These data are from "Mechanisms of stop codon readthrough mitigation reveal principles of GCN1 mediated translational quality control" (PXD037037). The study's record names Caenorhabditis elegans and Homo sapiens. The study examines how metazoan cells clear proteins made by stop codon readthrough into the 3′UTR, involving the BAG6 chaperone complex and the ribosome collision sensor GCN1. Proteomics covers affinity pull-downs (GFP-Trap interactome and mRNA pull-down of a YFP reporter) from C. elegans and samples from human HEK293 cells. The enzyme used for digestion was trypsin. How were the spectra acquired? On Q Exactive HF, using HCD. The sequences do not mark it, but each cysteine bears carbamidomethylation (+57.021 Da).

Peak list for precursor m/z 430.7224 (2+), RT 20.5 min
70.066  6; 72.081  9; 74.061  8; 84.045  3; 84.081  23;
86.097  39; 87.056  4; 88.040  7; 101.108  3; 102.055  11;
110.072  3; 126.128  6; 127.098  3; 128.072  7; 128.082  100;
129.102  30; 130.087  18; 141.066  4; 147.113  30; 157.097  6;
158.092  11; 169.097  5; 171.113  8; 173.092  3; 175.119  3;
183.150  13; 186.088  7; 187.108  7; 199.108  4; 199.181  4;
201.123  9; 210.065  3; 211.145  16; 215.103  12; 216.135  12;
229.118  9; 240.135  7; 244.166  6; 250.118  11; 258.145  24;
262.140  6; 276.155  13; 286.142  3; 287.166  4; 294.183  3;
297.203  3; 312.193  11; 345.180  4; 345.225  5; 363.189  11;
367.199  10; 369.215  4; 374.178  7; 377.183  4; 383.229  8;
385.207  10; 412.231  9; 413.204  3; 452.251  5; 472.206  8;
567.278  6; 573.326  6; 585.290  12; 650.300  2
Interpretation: LPTADSEK (prob. 0.99)
PTMs: none
Formula: C36H61N9O15
Calculated monoisotopic mass: 859.4287 Da
Mass error: +1.8 ppm
Matched intensity: 49%
Bond coverage: 7 of 7
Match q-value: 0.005
Protein: Neurofilament heavy polypeptide-like (CELE_H39E23.3, Q564Q6)
Location: 36-43
Measured neutral mass: 859.430 Da
Interpreted peaks:
147.11,y1 +K
276.16,y2 +E
363.19,y3 +S
650.30,y6 +TAD
374.18,y7^2 +P
211.15,b2 +LP
312.19,b3 +T
383.23,b4 +A
585.29,b6 +DS
129.10,y1-H2O
130.09,y1-NH3
258.15,y2-H2O
345.18,y3-H2O
294.18,b3-H2O
567.28,b6-H2O
183.15,a2
472.21,internal PTADS
70.07,imm(P)
74.06,imm(T)
84.05,imm(E-H2O)
84.08,imm(K-NH3)
86.10,imm(L/I)
88.04,imm(D)
101.11,imm(K)
102.06,imm(E)